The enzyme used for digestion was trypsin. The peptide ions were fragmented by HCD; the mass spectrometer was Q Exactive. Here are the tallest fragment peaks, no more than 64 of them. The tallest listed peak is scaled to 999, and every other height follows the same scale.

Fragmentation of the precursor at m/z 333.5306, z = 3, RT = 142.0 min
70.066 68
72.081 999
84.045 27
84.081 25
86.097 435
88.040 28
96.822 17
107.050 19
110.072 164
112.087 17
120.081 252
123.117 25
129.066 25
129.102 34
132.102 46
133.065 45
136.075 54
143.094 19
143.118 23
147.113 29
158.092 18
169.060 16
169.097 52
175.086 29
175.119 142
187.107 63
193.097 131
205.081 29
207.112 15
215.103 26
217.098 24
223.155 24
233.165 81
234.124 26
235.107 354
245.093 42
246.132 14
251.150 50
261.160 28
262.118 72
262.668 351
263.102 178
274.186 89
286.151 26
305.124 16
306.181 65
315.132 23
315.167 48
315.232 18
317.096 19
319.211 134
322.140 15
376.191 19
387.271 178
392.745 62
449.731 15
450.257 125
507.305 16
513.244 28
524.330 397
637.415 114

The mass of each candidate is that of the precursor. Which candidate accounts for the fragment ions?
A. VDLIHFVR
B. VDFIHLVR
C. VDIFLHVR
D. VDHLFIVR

Answer: B
Matching b and y ions: 5 for A, 10 for B, 7 for C and 6 for D.

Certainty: almost certain, 99%
Assigned peaks:
- 175.119: y1
- 274.186: y2
- 387.271: y3
- 524.330: y4
- 262.668: y4 2+
- 637.415: y5
- 319.211: y5 2+
- 392.745: y6 2+
- 450.257: y7 2+
- 215.103: b2
- 158.092: y1-NH3
- 507.305: y4-NH3
- 187.107: a2
- 223.155: IH-CO internal
- 233.165: FI-CO internal
- 235.107: DF-CO internal
- 251.150: IH internal
- 261.160: FI internal
- 263.102: DF internal
- 513.244: DFIH internal
- 72.081: imm. V
- 86.097: imm. L/I
- 88.040: imm. D
- 110.072: imm. H
- 112.087: imm. R-NH3
- 120.081: imm. F